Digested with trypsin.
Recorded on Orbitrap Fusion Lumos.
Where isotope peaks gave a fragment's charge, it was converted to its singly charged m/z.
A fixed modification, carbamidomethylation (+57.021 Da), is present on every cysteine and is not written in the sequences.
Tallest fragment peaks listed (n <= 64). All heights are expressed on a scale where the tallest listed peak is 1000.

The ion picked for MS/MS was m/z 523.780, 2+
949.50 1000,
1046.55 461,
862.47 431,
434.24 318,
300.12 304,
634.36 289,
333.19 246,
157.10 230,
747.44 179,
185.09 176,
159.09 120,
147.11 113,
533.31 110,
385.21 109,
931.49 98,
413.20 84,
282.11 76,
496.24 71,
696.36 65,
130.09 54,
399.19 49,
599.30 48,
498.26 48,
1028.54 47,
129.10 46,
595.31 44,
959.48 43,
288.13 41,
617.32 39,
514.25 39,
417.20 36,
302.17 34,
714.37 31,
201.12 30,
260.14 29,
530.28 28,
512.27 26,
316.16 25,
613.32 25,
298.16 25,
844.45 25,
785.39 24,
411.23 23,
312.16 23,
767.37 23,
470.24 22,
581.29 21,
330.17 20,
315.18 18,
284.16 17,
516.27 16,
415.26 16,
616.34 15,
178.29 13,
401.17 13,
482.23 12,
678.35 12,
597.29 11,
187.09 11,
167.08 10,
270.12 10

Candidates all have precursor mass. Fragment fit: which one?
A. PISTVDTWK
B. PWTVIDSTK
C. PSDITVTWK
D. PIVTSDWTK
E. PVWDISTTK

C, PSDITVTWK. b and y ions that find a matching peak: 6 for A, 2 for B, 14 for C, 4 for D and 2 for E.

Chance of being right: 0.99
Annotated peaks: y1-H2O 129.10; y1-NH3 130.09; y1 147.11; a2 157.10; immonium W 159.09; b2-H2O 167.08; b2 185.09; int(TV) 201.12; int(TW-CO) 260.14; int(TW-H2O) 270.12; b3-H2O 282.11; int(TVT-H2O) 284.16; int(TW) 288.13; b3 300.12; int(TVT) 302.17; int(DIT-H2O) 312.16; y2-H2O 315.18; y2-NH3 316.16; int(DIT) 330.17; y2 333.19; a4 385.21; b4 413.20; int(ITVT) 415.26; int(SDIT) 417.20; y3 434.24; b5-H2O 496.24; b5 514.25; y4 533.31; b6-H2O 595.31; b6 613.32; y5-H2O 616.34; y5 634.36; b7-H2O 696.36; b7 714.37; y6 747.44; y7-H2O 844.45; y7 862.47; y8-H2O 931.49; y8 949.50; precursor 1046.55